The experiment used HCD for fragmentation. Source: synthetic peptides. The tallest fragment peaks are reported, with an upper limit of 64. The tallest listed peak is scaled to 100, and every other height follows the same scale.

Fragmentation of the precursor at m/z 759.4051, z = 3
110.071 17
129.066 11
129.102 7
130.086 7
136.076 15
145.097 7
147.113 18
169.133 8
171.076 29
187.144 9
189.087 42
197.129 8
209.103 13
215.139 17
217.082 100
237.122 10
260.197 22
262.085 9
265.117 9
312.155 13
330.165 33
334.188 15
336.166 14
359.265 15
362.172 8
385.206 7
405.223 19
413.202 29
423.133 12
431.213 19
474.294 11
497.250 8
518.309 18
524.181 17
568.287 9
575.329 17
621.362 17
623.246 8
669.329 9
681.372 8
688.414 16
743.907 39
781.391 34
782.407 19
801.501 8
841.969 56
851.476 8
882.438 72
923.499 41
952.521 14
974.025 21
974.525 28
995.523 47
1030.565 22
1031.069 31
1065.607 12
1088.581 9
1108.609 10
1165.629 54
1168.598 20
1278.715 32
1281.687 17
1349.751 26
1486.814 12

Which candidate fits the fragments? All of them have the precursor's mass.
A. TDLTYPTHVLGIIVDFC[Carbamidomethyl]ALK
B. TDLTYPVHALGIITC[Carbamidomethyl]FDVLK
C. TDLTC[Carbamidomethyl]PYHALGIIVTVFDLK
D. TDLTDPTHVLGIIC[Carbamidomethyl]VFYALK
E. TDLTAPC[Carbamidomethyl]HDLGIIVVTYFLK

Final answer: B, TDLTYPVHALGIITC[Carbamidomethyl]FDVLK. Match counts for b and y ions: 9 for A, 23 for B, 9 for C, 8 for D and 8 for E.

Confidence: secure, 99%
Fragment assignments:
ion	m/z
b2	217.082
y7	882.438
y15^2	841.969
y10	1165.629
y8	995.523
a2	189.087
y16^2	923.499
y13^2	743.907
y6	781.391
b3	330.165
y11	1278.715
y18^2 iso1	1031.069
b4-H2O	413.202
y17^2 iso1	974.525
y12	1349.751
y2	260.197
y18^2	1030.565
y17^2	974.025
b11	1168.598
PVHA internal	405.223
b4	431.213
y1	147.113
PVHAL internal	518.309
PVHALG internal	575.329
y5	621.362
imm(H)	110.071
TC[Carbamidomethyl]FD internal	524.181
b12	1281.687
LT internal	215.139
PVH internal	334.188
y3	359.265
imm(Y)	136.076
HA internal	209.103
b3-H2O	312.155
C[Carbamidomethyl]FD internal	423.133
y13	1486.814
y4	474.294
TY-CO internal	237.122
y9	1108.609
LT-CO internal	187.144
TC[Carbamidomethyl] internal	262.085
TY internal	265.117
PV internal	197.129
YPVH internal	497.250
PV-CO internal	169.133
TYP internal	362.172
y1-NH3	130.086
y1-H2O	129.102